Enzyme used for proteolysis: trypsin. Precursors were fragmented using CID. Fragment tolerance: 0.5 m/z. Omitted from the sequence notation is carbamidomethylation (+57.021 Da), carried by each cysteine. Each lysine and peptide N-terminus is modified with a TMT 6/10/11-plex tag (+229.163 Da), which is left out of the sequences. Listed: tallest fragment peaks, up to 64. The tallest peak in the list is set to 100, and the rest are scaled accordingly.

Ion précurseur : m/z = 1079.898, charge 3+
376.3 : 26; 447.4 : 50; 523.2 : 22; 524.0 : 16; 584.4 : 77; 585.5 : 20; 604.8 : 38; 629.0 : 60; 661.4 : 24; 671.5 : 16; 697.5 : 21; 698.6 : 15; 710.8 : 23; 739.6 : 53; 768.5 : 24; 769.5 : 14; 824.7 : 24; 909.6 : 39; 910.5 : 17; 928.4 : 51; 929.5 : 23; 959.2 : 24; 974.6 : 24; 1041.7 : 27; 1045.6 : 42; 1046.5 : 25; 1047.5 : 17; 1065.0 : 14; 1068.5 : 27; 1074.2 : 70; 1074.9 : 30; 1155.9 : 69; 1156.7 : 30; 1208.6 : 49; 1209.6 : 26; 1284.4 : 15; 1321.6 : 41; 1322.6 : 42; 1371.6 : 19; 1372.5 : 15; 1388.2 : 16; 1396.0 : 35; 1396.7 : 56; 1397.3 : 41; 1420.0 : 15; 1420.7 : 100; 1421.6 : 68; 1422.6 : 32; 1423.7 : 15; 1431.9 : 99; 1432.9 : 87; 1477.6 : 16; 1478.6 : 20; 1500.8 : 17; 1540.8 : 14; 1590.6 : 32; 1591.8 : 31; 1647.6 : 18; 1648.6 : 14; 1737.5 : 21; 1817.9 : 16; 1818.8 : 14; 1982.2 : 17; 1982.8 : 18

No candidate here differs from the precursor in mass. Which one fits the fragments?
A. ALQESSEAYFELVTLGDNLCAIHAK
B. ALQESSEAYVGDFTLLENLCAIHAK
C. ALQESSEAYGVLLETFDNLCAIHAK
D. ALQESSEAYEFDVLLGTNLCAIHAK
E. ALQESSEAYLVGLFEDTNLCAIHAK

ALQESSEAYLVGLFEDTNLCAIHAK, listed as E.

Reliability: 99%
Annotation:
376.3  y1
447.4  y2
584.4  y3
585.5  y3 iso1
629.0  y9^2
671.5  b4
697.5  y4
739.6  b12^2
768.5  y5
769.5  y5 iso1
824.7  y12^2
909.6  y14^2
928.4  y6
929.5  y6 iso1
959.2  y15^2
974.6  b7
1041.7  y7
1045.6  b8
1046.5  b8 iso1
1074.2  precursor-H2O^3
1155.9  b19^2 or y8
1208.6  b9
1209.6  b9 iso1
1284.4  y21^2
1321.6  b10
1322.6  b10 iso1
1371.6  y10
1372.5  y10 iso1
1396.7  b23^2
1420.7  b11
1421.6  b11 iso1
1431.9  b24^2
1477.6  b12
1500.8  y11
1817.9  y14
1818.8  y14 iso1
1982.2  b16